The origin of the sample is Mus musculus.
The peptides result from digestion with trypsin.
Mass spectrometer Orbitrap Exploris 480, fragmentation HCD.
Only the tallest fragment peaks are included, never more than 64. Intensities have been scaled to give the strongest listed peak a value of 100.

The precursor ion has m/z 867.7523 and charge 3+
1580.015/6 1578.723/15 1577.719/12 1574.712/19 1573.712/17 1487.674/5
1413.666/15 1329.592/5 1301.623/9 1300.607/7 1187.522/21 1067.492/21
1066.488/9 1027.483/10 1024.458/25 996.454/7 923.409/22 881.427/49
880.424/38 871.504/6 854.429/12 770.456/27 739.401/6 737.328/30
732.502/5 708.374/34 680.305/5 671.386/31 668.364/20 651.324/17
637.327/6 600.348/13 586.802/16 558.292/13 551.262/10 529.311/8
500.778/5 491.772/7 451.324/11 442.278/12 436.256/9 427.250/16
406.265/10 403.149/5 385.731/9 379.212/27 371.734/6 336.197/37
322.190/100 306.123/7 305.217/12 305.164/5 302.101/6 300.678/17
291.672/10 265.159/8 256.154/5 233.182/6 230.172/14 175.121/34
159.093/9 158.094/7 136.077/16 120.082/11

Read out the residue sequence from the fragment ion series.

With a charge of 3+, the precursor at m/z 867.7523 amounts to 2600.235 Da as a neutral molecule.

y ladder, starting at 19.018 for water plus a proton, read from the C-terminus:
y1 175.121: +156.103 = R
y3 379.212: +204.091 = a gap consistent with F + G
y5 551.262: +172.050 = a gap consistent with D + G
y6 680.305: +129.043 = E
y7 737.328: +57.023 = G
y8 923.409: +186.081 = W
y9 1024.458: +101.049 = T
y10 1187.522: +163.064 = Y
y11 1300.607: +113.085 = L/I
From the last y ion to the whole peptide (MH+): 1300.64 = an open gap

Series: b; read from: N-terminus; start: a proton (1.007):
b1 442.278: +441.271 = H with the terminal +304.21
b2 529.311: +87.033 = S
b3 600.348: +71.037 = A
b4 671.386: +71.038 = A
b5 770.456: +99.070 = V
b6 871.504: +101.048 = T

Between the cleavages of b 871.504 and y 1300.607, by the precursor mass: 430.14 = an open gap

Partial sequence: [TMTpro]-HSAAVT[430.14]LYTWGE[172.050][204.091]R. I and L are not distinguished.

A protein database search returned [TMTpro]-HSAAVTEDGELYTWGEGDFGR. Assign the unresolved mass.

The gap of 430.14 is EDGE, calculated 430.134.
The gap of 172.050 is GD, calculated 172.048.
The gap of 204.091 is FG, calculated 204.090.
Its calculated mass is 2600.210 Da, and the precursor gives 2600.235.

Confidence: 99%
Fragment assignments: 336.197 -> b4²⁺, 175.121 -> y1, 671.386 -> b4, 737.328 -> y7, 379.212 -> y3, 770.456 -> b5, 1024.458 -> y9, 923.409 -> y8, 1187.522 -> y10, 300.678 -> b3²⁺, 651.324 -> b10²⁺, 427.250 -> b6-H2O²⁺, 586.802 -> b9²⁺, 136.077 -> Y immonium, 600.348 -> b3, 558.292 -> b8²⁺, 305.217 -> cleaved tag, 442.278 -> b1, 120.082 -> F immonium, 551.262 -> y5, 291.672 -> b3-H2O²⁺, 436.256 -> b6²⁺, 159.093 -> W immonium, 385.731 -> b5²⁺, 265.159 -> b2²⁺, 529.311 -> b2, 1300.607 -> y11, 491.772 -> b7-H2O²⁺, 158.094 -> y1-NH3, 302.101 -> internal EDG, 871.504 -> b6, 680.305 -> y6, 500.778 -> b7²⁺, 256.154 -> b2-H2O²⁺, 403.149 -> internal TEDG